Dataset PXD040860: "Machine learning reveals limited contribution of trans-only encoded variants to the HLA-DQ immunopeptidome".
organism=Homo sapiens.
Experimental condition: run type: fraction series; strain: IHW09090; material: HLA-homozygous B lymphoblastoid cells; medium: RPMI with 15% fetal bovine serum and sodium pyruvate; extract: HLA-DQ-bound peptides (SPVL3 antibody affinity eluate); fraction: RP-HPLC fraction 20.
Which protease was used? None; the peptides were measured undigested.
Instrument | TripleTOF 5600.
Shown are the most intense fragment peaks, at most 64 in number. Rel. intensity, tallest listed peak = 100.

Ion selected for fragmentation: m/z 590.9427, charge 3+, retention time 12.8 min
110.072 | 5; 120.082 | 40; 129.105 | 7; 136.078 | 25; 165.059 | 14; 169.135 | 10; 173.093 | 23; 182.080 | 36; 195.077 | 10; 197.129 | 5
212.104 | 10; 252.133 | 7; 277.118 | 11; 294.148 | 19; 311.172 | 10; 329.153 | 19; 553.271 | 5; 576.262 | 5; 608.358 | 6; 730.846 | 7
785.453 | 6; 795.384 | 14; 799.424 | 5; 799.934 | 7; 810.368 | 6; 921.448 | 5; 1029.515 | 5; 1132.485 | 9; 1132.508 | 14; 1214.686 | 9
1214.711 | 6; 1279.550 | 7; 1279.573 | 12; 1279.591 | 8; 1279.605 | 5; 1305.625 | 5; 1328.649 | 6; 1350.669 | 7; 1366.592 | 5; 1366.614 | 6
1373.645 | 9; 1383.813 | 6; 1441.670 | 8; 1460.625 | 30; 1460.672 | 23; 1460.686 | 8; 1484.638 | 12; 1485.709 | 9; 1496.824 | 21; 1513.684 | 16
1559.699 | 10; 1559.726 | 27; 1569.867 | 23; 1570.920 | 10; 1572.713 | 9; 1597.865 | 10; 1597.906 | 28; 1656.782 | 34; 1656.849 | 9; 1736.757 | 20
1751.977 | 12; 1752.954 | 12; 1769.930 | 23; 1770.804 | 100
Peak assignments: 182.080 [y1] | 329.153 [y2] | 1373.645 [y11] | 1460.625 [y12] | 730.846 [y12++] | 1559.726 [y13] | 1656.782 [y14] | 212.104 [b2] | 311.172 [b3] | 795.384 [b14++] | 195.077 [b2-NH3] | 294.148 [b3-NH3] | 1572.713 [b14-NH3] | 120.082 [immonium F] | 136.078 [immonium Y]
Candidates:
#1 NPVSEERGKVQDCFY: 90%
Mods: none
Chemical formula: C76H115N21O26S
Calculated mass: 1769.8043 Da
Error: +1.1 ppm
Matched intensity: 34%
Bond coverage: 6 of 14
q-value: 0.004
Protein: Cation-dependent mannose-6-phosphate receptor (M6PR, P20645)
Residues: 155-169
Species: Homo sapiens
Precursor neutral mass: 1769.806 Da
Residues whose order the peaks leave open: E5-C13